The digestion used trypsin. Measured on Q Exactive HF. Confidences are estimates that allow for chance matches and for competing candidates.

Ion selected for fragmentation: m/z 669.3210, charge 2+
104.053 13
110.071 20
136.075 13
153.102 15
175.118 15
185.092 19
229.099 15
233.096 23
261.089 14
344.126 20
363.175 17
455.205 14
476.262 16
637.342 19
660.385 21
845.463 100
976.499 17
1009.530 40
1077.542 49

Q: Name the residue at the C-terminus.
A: R = arginine.

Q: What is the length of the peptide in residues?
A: Number of residues: 12.

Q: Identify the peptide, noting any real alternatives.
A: EMTMGQALLMGR
Match confidence: 99%

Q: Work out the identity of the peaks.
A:
| m/z | ion |
|---|---|
| 104.053 | M immonium |
| 175.118 | y1 |
| 233.096 | a2 |
| 261.089 | b2 |
| 344.126 | b3-H2O |
| 363.175 | y3 |
| 476.262 | y4 |
| 660.385 | y6 |
| 845.463 | y8 |
| 976.499 | y9 |
| 1077.542 | y10 |

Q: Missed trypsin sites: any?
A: Zero.

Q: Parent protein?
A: Dihydrofolate reductase (IGS65_003465, A0AAX1K4C8), residues 40 to 51.

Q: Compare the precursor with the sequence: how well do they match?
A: Using the theoretical m/z of 669.3224, one obtains an error of -2.0 ppm.